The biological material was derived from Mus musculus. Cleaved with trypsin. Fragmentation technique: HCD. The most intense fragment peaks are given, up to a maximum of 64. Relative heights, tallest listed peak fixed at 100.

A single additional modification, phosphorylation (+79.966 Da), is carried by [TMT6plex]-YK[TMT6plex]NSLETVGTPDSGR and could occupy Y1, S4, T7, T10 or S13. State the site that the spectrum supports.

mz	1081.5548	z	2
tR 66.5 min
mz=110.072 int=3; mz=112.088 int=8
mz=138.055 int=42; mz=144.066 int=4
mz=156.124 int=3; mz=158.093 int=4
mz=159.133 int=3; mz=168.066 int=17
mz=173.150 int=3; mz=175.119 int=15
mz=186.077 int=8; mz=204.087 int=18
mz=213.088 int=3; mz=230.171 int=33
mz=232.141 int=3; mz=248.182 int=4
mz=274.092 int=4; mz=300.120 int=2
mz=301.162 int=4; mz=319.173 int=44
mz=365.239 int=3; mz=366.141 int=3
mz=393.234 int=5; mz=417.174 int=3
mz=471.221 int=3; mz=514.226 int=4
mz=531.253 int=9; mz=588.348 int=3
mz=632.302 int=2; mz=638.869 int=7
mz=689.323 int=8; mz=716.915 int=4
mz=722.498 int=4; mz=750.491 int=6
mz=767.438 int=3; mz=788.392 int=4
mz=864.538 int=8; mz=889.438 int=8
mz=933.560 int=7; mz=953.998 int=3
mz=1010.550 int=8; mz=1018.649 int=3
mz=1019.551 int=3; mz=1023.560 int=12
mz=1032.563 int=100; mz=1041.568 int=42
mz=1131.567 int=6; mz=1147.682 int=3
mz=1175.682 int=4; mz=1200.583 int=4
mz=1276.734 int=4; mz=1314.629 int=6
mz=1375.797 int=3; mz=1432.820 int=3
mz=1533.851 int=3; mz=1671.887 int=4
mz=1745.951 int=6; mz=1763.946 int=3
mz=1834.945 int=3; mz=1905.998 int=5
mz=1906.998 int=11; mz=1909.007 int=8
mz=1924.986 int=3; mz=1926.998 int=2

The site is S4: [TMT6plex]-YK[TMT6plex]NS[Phospho]LETVGTPDSGR. Ion(s) b1 at 393.234, b2 at 750.491 and b3 at 864.538: match for S4, no match for Y1. The evidence from y9 at 889.438 and y11 at 1131.567 fits S4 and not T7. Ion evidence (y7 at 689.323, y9 at 889.438 and y11 at 1131.567) fits S4, not T10.

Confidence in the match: confident, 99%
Marked peaks: 112.088 = immonium R-NH3, 158.093 = y1-NH3, 175.119 = y1, 213.088 = internal PD, 230.171 = cleaved tag, 232.141 = y2, 300.120 = internal PDS, 301.162 = y3-H2O, 319.173 = y3, 365.239 = a1, 393.234 = b1, 417.174 = y4-NH3, 514.226 = y5-NH3, 531.253 = y5, 632.302 = y6, 638.869 = b7-H3PO4++, 689.323 = y7, 716.915 = b9-H3PO4++, 722.498 = a2, 750.491 = b2, 767.438 = b10-H3PO4++, 788.392 = y8, 864.538 = b3, 889.438 = y9, 933.560 = b4-H3PO4, 1032.563 = precursor-H3PO4++, 1131.567 = y11, 1175.682 = b6-H3PO4, 1200.583 = y12-H3PO4, 1276.734 = b7-H3PO4, 1314.629 = y13-H3PO4, 1375.797 = b8-H3PO4, 1432.820 = b9-H3PO4, 1671.887 = y14-H3PO4, 1745.951 = b12-H3PO4